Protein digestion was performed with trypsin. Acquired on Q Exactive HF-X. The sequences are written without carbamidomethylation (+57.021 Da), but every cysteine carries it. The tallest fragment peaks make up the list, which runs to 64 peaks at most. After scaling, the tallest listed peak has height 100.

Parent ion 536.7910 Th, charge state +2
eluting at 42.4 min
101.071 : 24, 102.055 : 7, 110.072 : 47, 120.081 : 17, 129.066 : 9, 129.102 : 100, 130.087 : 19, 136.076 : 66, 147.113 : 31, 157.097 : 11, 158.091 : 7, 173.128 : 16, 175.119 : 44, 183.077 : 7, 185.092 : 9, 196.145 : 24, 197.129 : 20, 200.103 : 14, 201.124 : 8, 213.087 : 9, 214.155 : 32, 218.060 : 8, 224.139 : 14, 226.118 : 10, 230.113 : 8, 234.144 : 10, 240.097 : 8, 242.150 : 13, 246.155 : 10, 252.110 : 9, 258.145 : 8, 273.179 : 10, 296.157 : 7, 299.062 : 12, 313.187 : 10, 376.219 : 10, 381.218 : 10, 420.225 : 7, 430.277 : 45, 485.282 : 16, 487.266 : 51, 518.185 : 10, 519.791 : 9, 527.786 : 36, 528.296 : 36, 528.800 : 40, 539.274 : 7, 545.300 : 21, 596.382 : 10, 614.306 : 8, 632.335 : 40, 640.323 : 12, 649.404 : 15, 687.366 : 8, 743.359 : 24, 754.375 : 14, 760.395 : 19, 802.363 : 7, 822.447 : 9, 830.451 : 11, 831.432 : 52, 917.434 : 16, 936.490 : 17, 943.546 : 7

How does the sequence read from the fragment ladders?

The uncharged mass of the precursor at m/z 536.7910 (2+) is 1071.567 Da.

y ions: C-terminus first, starting mass water plus a proton (19.018):
y1 175.119: +156.101 = R
y2 246.155: +71.036 = A
y4 430.277: +184.122 = a gap that could be A + L/I
y5 545.300: +115.023 = perhaps D
y6 632.335: +87.035 = S
y7 760.395: +128.060 = Q
y8 831.432: +71.037 = A
Remainder from the last y ion to MH+: 241.14 = a gap that could be L/I + Q

b ladder as read from the N-terminus, with a proton (1.007) as the base:
b2 242.150: +241.143 = a gap that could be L/I + Q
b3 313.187: +71.037 = A

Sequence with mass gaps: [241.143 Da]AQS[115.023 Da][184.122 Da]AR.

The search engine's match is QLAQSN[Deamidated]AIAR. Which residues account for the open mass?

- QL: calculated 241.143, observed 241.143
- N[Deamidated]: calculated 115.027, observed 115.023
- AI: calculated 184.121, observed 184.122
Its calculated mass is 1071.567 Da, and the precursor gives 1071.567.

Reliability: near certain, 99%
Peak labels: y1 = 175.119, y2 = 246.155, y4 = 430.277, y5 = 545.300, y6 = 632.335, y7 = 760.395, y8 = 831.432, b2 = 242.150, b3 = 313.187, y1-NH3 = 158.091, b2-H2O = 224.139, b3-NH3 = 296.157, a1 = 101.071, a2 = 214.155, precursor-H2O++ = 527.786